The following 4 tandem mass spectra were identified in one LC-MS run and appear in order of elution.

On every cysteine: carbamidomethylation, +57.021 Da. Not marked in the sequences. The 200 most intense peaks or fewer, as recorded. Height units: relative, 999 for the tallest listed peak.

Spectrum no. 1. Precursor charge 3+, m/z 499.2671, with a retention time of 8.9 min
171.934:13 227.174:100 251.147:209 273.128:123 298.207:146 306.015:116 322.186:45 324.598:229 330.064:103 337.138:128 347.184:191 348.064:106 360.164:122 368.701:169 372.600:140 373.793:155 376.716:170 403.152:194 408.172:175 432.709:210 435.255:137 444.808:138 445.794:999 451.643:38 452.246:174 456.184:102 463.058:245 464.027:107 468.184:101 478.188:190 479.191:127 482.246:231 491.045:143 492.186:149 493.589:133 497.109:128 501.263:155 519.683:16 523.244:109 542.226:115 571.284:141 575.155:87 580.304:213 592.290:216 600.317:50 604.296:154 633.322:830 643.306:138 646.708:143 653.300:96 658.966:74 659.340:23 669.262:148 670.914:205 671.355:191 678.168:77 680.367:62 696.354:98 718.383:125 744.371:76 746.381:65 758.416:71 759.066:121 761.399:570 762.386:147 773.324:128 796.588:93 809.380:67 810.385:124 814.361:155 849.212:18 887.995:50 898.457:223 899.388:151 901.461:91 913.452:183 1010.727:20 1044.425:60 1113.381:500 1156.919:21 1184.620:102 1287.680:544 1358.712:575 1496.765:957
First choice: HAILYHQSQKDR
Certainty: 95%
Modified residues: none; Precursor mass error: +6.9 ppm; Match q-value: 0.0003
Annotated peaks: y5 633.322 | y6 761.399 | y7 898.457 | y10 1287.680 | y11 1358.712 | b3 322.186 | y6-NH3 744.371 | y11-NH3 2+ 671.355 | precursor-NH3 3+ 493.589

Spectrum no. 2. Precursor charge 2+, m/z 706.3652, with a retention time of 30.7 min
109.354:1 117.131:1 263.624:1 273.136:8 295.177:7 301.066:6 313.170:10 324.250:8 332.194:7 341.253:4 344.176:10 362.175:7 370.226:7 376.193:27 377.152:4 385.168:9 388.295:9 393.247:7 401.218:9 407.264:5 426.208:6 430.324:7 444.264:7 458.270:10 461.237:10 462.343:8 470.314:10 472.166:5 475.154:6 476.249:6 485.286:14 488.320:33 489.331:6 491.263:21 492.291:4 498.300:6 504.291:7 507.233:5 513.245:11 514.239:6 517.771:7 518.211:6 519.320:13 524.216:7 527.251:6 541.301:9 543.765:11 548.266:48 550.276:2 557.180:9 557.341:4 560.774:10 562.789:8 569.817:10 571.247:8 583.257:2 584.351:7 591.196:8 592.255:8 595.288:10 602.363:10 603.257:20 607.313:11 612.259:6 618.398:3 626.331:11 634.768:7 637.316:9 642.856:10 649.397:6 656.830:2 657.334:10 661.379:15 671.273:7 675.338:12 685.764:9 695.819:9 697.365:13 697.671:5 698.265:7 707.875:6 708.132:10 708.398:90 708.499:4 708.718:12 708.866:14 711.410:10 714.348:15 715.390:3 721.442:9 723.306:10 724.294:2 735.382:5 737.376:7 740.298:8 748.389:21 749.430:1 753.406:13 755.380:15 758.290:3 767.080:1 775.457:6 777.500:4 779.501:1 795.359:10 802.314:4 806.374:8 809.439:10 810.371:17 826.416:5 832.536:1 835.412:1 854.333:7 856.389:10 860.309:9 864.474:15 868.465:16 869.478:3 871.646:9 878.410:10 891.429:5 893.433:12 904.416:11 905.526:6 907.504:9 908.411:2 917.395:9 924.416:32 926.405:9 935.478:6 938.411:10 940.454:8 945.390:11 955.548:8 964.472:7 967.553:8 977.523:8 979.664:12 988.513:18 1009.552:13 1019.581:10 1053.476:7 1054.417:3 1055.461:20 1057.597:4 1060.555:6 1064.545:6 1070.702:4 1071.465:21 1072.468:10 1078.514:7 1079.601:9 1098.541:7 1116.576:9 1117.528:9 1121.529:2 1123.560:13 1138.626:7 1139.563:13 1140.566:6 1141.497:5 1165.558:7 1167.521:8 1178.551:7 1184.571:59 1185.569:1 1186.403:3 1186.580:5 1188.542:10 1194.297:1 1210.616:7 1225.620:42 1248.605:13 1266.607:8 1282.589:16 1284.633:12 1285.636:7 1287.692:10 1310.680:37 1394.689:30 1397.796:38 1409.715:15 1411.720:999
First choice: KVLFNFDSENAK
Certainty: 90%
Modified residues: none; Precursor mass error: +1.1 ppm; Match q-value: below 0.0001
Annotated peaks: y3 332.194 | y4 461.237 | y5 548.266 | y7 810.371 | y8 924.416 | y9 1071.465 | y10 1184.571 | b3 341.253 | b4 488.320 | b5 602.363 | b6 749.430 | b7 864.474 | b8 2+ 476.249 | y9-H2O 1053.476 | y9-H2O 2+ 527.251 | y10-NH3 1167.521 | y11-NH3 1266.607 | b4-H2O 470.314 | b5-H2O 584.351 | b11-NH3 1248.605 | a6 721.442 | precursor-H2O 2+ 697.365 | y9 iso1 1072.468 | y10 iso1 1185.569

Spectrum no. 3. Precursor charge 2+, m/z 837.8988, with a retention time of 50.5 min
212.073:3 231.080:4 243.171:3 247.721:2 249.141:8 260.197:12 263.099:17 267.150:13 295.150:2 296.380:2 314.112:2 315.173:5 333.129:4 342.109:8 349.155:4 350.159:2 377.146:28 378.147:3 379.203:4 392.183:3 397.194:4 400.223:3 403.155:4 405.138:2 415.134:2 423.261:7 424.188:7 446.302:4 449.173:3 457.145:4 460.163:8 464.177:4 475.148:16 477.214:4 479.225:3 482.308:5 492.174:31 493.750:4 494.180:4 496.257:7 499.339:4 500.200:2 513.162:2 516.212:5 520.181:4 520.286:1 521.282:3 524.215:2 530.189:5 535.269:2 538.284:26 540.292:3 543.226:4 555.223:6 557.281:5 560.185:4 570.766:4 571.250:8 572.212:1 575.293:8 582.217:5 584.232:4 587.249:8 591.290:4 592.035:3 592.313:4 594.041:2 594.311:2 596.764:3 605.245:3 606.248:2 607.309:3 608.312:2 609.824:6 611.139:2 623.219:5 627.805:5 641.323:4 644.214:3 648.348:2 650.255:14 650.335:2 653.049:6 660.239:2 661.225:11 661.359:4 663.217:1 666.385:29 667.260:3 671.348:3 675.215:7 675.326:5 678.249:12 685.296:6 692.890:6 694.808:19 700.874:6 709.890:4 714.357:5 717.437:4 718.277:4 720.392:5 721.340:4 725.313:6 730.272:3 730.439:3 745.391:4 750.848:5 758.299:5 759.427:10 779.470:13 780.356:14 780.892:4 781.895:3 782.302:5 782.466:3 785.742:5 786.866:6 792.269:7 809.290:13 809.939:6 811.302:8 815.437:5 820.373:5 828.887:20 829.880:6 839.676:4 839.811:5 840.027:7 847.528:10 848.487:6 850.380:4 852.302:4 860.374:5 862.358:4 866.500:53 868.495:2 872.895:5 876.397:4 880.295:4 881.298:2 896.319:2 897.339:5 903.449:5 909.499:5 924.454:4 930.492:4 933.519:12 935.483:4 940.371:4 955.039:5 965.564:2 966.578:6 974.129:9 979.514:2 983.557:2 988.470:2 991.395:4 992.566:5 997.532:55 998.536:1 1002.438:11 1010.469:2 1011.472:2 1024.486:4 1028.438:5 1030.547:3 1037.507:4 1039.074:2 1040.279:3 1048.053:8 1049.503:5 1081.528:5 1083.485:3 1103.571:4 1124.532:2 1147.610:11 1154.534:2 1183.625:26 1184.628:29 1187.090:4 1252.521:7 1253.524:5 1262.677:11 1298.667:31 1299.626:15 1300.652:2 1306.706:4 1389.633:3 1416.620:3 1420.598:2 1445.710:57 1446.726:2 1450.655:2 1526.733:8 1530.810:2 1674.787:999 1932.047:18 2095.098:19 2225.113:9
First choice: DNFDWMSLKDYLK
Certainty: 99%
Modified residues: none; Precursor mass error: +4.2 ppm; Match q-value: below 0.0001
Annotated peaks: y2 260.197 | y3 423.261 | y4 538.284 | y5 666.385 | y6 779.470 | y7 866.500 | y8 997.532 | y9 1183.625 | y9 2+ 592.313 | y10 1298.667 | y11 1445.710 | b3 377.146 | b4 492.174 | b5 678.249 | b6 809.290 | b7 896.319 | b10 1252.521 | y2-NH3 243.171 | y4-H2O 520.286 | y7-H2O 848.487 | y8-H2O 979.514 | y10-NH3 2+ 641.323 | y11-H2O 2+ 714.357 | b4-NH3 475.148 | b5-H2O 660.239 | b5-NH3 661.225 | b6-NH3 792.269 | b8-H2O 991.395 | a3 349.155 | a4 464.177 | a5 650.255 | precursor-H2O 2+ 828.887 | precursor 1674.787 | int. DYL 392.183 | a3 iso1 350.159 | b3 iso1 378.147 | y8 iso1 998.536 | y9 iso1 1184.628 | b10 iso1 1253.524

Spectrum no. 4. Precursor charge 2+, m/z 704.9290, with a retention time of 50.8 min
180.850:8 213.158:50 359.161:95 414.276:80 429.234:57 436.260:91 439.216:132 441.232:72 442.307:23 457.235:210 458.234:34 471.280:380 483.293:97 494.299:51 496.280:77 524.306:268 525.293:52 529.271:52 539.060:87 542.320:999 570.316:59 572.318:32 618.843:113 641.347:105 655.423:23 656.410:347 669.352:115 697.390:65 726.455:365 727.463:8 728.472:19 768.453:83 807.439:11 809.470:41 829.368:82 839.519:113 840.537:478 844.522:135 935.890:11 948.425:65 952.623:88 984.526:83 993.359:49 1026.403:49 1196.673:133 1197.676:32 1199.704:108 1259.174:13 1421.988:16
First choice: LVDELLAIAGPGLK
Certainty: 99%
Modified residues: none; Precursor mass error: +6.9 ppm; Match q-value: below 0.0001
Annotated peaks: y4 414.276 | y6 542.320 | y7 655.423 | y8 726.455 | y9 839.519 | y10 952.623 | y12 1196.673 | b2 213.158 | b4 457.235 | b5 570.316 | y6-NH3 525.293 | b4-H2O 439.216 | a4 429.234 | b4 iso1 458.234 | y8 iso1 727.463 | y12 iso1 1197.676

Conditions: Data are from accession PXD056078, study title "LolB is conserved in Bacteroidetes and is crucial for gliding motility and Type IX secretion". The sample was taken from Flavobacterium johnsoniae. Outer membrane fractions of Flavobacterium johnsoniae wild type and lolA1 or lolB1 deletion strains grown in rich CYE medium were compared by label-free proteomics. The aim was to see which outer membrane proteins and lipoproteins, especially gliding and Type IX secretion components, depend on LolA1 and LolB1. Proteolytic enzyme: trypsin. Data acquired on timsTOF Pro.